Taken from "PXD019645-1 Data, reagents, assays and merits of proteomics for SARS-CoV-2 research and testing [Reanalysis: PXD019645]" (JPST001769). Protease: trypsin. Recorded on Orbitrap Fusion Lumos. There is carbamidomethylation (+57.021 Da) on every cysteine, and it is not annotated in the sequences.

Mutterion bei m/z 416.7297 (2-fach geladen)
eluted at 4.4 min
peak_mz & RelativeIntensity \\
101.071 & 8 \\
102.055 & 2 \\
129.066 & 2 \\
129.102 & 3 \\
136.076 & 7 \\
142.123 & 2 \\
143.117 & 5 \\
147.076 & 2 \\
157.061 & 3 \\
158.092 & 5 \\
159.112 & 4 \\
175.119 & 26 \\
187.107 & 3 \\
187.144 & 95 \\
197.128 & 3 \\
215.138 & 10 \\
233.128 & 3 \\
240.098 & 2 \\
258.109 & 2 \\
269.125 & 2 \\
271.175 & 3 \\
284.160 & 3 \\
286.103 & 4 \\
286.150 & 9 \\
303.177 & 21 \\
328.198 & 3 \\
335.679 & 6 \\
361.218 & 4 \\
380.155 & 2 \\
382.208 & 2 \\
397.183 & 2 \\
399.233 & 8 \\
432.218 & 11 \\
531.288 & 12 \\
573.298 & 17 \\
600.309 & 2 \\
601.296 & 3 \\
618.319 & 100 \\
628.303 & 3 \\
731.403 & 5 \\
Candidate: TLSVEQR, near certain
Monoisotopic mass: 831.4450 Da | Error: -0.2 ppm | Explained intensity: 80% | Observed mass: 831.445 Da | Order taken from the database: none
Explained peaks:
y5+ 618.319
a2+ 187.144
y1+ 175.119
y2+ 303.177
y4+ 531.288
y3+ 432.218
b2+ 215.138
y2-NH3+ 286.150
immonium Q 101.071
y1-NH3+ 158.092
y6+ 731.403
int. SV-CO 159.112
int. SV 187.107
y5-NH3+ 601.296
b2-H2O+ 197.128
b3-H2O+ 284.160
immonium E 102.055
int. EQ-H2O 240.098
y5-H2O+ 600.309
int. EQ 258.109